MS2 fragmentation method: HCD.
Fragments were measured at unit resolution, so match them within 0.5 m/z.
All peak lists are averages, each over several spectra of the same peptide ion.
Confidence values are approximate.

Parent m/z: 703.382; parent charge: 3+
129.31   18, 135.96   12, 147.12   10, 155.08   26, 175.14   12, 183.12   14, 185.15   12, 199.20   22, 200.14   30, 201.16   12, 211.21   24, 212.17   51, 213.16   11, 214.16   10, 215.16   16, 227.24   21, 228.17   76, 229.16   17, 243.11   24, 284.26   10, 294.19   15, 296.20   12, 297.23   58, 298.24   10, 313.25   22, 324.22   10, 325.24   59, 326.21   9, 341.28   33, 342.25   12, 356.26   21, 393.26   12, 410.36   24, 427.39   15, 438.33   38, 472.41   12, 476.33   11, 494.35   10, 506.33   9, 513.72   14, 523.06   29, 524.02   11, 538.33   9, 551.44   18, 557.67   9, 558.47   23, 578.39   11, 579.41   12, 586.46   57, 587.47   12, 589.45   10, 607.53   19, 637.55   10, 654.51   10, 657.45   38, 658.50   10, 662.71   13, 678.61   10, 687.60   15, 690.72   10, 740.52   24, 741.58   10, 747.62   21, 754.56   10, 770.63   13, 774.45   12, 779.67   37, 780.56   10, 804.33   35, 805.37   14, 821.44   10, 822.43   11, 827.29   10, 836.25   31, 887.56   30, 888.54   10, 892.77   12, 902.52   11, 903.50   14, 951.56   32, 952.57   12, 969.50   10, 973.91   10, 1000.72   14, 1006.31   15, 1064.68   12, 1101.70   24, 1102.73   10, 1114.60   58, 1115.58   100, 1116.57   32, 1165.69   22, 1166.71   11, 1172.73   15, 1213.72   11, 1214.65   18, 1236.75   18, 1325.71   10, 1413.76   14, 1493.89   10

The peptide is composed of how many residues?
Number of residues: 20.

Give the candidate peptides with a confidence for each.
PGGLILPSHATLFM[Oxidation]APVTNR (99%)

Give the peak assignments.
b2 (155.08), y1 (175.14), b3 (212.17), a4 (297.23), b4 (325.24), a5 (410.36), b5 (438.33), b10++ (472.41), y8++ (476.33), b11++ (523.06), b6 (551.44), b12++ (579.41), y5 (586.46), y5 iso1 (587.47), y6 (657.45), y6 iso1 (658.50), y12++ (687.60), y14++ (779.67), y7 (804.33), y7 iso1 (805.37), y15++ (836.25), y16++ (892.77), y8 (951.56), y8 iso1 (952.57), y19++ (1006.31), y9 (1064.68), y10 (1165.69), y10 iso1 (1166.71), y11 (1236.75)